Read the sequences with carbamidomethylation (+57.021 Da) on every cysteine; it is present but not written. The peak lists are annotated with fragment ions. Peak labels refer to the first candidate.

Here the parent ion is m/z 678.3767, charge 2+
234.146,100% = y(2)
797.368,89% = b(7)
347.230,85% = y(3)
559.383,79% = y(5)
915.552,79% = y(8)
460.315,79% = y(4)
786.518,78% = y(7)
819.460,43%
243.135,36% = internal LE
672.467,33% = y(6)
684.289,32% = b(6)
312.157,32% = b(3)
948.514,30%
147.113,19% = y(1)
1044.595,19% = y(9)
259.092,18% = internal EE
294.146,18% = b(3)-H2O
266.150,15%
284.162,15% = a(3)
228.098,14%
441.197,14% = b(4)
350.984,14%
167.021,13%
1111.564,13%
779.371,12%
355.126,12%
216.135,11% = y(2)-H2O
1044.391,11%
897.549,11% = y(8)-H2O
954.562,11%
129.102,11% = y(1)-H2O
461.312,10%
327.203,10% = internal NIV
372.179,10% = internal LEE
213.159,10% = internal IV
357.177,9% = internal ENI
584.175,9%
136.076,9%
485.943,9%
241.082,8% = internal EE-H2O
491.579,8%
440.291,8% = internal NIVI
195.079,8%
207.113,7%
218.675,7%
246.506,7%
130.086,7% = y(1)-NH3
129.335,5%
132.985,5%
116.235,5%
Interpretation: (-17.03)-QSLEENIVILSK (prob. 99%)
Mods: cyclisation to pyroglutamate on the N-terminus
Chemical formula: C60H102N14O21
Error: +3.3 ppm
Explained intensity: 77%
Cleavages seen: 9 of 11
Protein's organism: Homo sapiens
Order taken from the database: Q1-L3

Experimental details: Origin (species): Homo sapiens. Digest: trypsin. Fragment ions were generated by HCD.